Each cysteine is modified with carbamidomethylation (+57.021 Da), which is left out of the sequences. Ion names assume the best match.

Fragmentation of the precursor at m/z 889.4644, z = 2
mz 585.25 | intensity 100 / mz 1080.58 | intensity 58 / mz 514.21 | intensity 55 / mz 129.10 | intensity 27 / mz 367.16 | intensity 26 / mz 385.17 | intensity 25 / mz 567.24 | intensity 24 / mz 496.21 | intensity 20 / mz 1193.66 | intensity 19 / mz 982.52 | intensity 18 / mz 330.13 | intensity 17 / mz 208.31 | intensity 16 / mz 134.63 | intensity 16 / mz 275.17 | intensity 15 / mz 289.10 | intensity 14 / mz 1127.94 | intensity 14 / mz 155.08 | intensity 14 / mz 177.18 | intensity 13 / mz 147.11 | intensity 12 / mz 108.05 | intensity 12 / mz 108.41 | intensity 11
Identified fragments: 147.11 (y1 +K); 1080.58 (y9); 1193.66 (y10 +I); 155.08 (b2 +[+26.0157]-AG); 385.17 (b4 +TE); 514.21 (b5 +E); 585.25 (b6 +A); 129.10 (y1-H2O); 367.16 (b4-H2O); 496.21 (b5-H2O); 567.24 (b6-H2O); 330.13 (int. EEA)
Rank 1: [+26.0157]-AGTEEAIVYSDIDLKK [0.40]; else something else [0.60]
Measured neutral mass: 1776.914 Da

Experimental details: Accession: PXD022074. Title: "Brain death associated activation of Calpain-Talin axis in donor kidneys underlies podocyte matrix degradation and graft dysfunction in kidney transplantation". The sample originates from Homo sapiens. Sample conditions: run type: fraction series; material: kidney cortex biopsy, pooled; fraction: gel slice 17. Protease for the digest: trypsin. The mass spectrometer used for acquisition was Q Exactive HF.